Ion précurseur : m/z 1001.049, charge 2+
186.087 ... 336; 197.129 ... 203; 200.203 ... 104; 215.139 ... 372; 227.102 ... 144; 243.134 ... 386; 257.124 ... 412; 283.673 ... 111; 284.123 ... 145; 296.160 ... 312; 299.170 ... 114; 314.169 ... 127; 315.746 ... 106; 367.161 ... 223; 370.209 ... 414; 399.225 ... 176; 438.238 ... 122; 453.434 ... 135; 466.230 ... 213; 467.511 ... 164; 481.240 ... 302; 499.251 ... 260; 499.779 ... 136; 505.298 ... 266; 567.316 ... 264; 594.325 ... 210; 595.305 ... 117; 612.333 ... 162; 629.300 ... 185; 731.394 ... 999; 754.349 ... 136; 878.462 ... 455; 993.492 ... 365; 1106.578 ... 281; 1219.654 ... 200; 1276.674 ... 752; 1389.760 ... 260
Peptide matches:
1. ELAGQLIGLLDFPEGTVTK | 99%
PTMs: none | Matched intensity: 78% | Bond coverage: 11 of 18 | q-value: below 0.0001 | Source protein: Arginine--tRNA ligase (argS, Q8KGF3) | Protein positions: 55-73 | Measured neutral mass: 2000.083 Da | Order not shown by the fragments: E1-L2, G4-Q5, P13-E14, G15-K19
Explained peaks: 505.30 (y5) | 731.39 (y7) | 878.46 (y8) | 993.49 (y9) | 1106.58 (y10) | 1219.65 (y11) | 1276.67 (y12) | 1389.76 (y13) | 243.13 (b2) | 314.17 (b3) | 499.25 (b5) | 612.33 (b6) | 296.16 (b3-H2O) | 481.24 (b5-H2O) | 594.33 (b6-H2O) | 595.31 (b6-NH3) | 215.14 (a2) | 186.09 (int. GQ) | 227.10 (int. PE) | 257.12 (int. AGQ) | 284.12 (int. PEG) | 299.17 (int. GQL) | 370.21 (int. LAGQ) | 399.23 (int. GLLD)

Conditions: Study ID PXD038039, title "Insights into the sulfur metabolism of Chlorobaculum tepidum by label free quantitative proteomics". The biological material was derived from Chlorobaculum tepidum TLS. Protease for the digest: trypsin. Fragmentation: HCD.